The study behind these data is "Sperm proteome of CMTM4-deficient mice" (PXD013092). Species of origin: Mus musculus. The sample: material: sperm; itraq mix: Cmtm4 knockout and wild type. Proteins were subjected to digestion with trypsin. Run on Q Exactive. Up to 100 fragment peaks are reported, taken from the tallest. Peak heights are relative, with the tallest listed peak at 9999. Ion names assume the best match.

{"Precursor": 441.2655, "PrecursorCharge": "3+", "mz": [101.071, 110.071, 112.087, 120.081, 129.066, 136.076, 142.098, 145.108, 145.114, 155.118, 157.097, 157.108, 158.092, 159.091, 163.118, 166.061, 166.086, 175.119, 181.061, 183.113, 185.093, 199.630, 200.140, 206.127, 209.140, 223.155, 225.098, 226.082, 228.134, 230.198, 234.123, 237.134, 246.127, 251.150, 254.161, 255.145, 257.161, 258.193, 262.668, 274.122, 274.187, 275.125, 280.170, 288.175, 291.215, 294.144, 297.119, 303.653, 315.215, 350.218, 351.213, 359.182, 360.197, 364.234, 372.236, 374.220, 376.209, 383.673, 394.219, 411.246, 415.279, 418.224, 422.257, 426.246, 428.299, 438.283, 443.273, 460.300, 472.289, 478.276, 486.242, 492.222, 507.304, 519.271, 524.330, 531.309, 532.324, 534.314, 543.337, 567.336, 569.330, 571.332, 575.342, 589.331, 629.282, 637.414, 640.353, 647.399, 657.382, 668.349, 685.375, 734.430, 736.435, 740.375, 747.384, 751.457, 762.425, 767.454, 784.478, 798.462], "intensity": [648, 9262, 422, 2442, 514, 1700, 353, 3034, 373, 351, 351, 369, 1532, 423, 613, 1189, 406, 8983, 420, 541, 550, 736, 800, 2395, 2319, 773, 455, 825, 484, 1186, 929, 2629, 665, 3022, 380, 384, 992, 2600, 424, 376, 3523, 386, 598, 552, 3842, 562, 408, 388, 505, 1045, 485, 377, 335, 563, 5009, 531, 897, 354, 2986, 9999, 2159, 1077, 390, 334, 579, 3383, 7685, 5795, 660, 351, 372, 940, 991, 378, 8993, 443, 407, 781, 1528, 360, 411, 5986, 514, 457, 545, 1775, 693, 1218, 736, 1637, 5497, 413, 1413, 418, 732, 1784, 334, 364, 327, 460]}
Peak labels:
ion	m/z
y1	175.119
y2	274.187
y3	411.246
y3++	206.127
y4	524.330
y4++	262.668
y5	637.414
y6	751.457
b1	258.193
b2	372.236
b3	443.273
b4	571.332
b5	685.375
b6	798.462
y1-H2O	157.108
y1-NH3	158.092
y2-NH3	257.161
y3-NH3	394.219
y4-NH3	507.304
y6-NH3	734.430
b3-NH3	426.246
b5-NH3	668.349
a1	230.198
a3	415.279
a4	543.337
a5	657.382
internal NI-CO	200.140
internal HV-CO	209.140
internal IH-CO	223.155
internal NI	228.134
internal HV	237.134
internal IH	251.150
internal IHV	350.218
internal IIH	364.234
internal NIIH	478.276
immonium Q	101.071
immonium H	110.071
immonium R-NH3	112.087
intact tag	145.108
Best candidate: [+144.1021]-LNAQNIIHVR
Conf.: very high
Mods: an iTRAQ 4-plex tag on the N-terminus | Molecular formula: C55[13C]3H100N19[15N]O15 | Calculated monoisotopic mass: 1320.7748 Da | Intensity explained: 69% | Bonds covered: 9 of 9 | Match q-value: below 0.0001 | From protein: Tetraspanin-15 (Tspan15, F7BWT7) | Protein's organism: Mus musculus | Observed mass: 1320.775 Da | Order taken from the database: none